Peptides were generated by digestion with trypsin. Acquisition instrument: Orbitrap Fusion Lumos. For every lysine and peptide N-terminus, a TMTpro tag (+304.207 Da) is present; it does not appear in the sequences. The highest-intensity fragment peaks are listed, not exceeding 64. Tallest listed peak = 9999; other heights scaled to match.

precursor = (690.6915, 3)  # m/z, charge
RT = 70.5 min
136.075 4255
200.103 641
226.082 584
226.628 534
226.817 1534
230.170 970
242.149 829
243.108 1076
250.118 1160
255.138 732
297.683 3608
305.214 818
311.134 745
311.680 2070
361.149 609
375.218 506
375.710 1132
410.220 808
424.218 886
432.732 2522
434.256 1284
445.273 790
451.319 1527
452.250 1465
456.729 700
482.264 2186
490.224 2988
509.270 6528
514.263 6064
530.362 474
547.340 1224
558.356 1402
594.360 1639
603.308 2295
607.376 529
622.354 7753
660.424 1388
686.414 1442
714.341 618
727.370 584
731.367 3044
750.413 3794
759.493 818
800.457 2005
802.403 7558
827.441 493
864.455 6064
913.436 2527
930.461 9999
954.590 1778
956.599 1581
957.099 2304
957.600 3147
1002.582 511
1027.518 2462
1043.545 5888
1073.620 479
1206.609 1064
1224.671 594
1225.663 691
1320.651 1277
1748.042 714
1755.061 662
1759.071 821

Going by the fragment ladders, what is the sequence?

Precursor at m/z 690.6915 and 3+, hence neutral mass 2069.053 Da.

y series from the C-terminal end, starting value H2O + H+ (19.018):
y? 490.224: +471.206 = an unread stretch
y? 603.308: +113.084 = L/I
y? 731.367: +128.059 = Q
y? 802.403: +71.036 = A
y? 930.461: +128.058 = Q
y? 1043.545: +113.084 = L/I
y? 1206.609: +163.064 = Y
y? 1320.651: +114.042 = N
End of the y ladder to MH+: 749.41 = an unread stretch

We read the b series from the N-terminus, starting from a proton (1.007):
b1 452.250: +451.243 = M(+15.99) with the terminal +304.21
b2 509.270: +57.020 = G
b3 622.354: +113.084 = L/I
b4 750.413: +128.059 = Q
b5 864.455: +114.042 = N
b6 1027.518: +163.063 = Y

Partial sequence: M[Oxidation]GLQNYLQAQL{471.206}. I and L are not distinguished.

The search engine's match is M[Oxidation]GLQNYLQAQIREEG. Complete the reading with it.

Gap 471.206 -> REEG (471.208)
Calculated mass 2069.054 Da; observed 2069.053 Da.

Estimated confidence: 99%
Fragment annotation: immonium Y at 136.075, int. QA at 200.103, int. LQ at 242.149, int. QN at 243.108, intact tag at 305.214, b2-CH4SO at 445.273, b1 at 452.250, y8-H2O(2+) at 456.729, y4 at 490.224, b2 at 509.270, b3-CH4SO at 558.356, a3 at 594.360, y5 at 603.308, b3 at 622.354, b4-CH4SO at 686.414, y6-NH3 at 714.341, y6 at 731.367, b4 at 750.413, b5-CH4SO at 800.457, y7 at 802.403, b5 at 864.455, y8-NH3 at 913.436, y8 at 930.461, b6 at 1027.518, y9 at 1043.545, y10 at 1206.609, y11 at 1320.651
Apparently also in the isolation window: ELIVNEALKK (3+, m/z 690.44): y1 at 451.319, b2 at 547.340, b3 at 660.424, b4 at 759.493, b6 at 1002.582, b7 at 1073.620